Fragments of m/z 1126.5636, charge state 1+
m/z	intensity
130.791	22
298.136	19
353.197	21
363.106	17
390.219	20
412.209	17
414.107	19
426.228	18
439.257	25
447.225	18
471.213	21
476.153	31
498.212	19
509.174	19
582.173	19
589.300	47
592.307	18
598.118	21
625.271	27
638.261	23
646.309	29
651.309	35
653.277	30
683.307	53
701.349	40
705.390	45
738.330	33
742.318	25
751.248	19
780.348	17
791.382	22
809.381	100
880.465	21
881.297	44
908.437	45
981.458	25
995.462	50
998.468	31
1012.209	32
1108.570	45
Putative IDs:
1. KPAEYGYVSL - high
Modified residues: none
Chemical formula: C53H79N11O16
Monoisotopic mass: 1125.5706 Da
Precursor mass error: -12.7 ppm
Intensity explained: 36%
Taxon: Homo sapiens
Observed mass: 1125.556 Da
Residues whose order the peaks leave open: P2-E4
Peaks accounted for: {"internal-PAE": 298.136, "b4": 426.228, "b5": 589.300, "b6": 646.309, "y6": 701.349, "b7": 809.381, "b8": 908.437, "b9": 995.462, "y9": 998.468, "precursor-18": 1108.570}

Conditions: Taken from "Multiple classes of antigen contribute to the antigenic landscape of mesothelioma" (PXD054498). The specimen is from Homo sapiens. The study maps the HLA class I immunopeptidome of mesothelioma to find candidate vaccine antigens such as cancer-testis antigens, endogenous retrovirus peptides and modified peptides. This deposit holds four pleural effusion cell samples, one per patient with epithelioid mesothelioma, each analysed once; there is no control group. The sample: material: pleural effusion cells; clinical group: epithelioid malignant pleural mesothelioma; extract: HLA class I peptides (W6/32 immunoprecipitation). Digestion: none; peptides measured without protease treatment. Tandem mass spectra were obtained on Bruker Daltonics timsTOF series.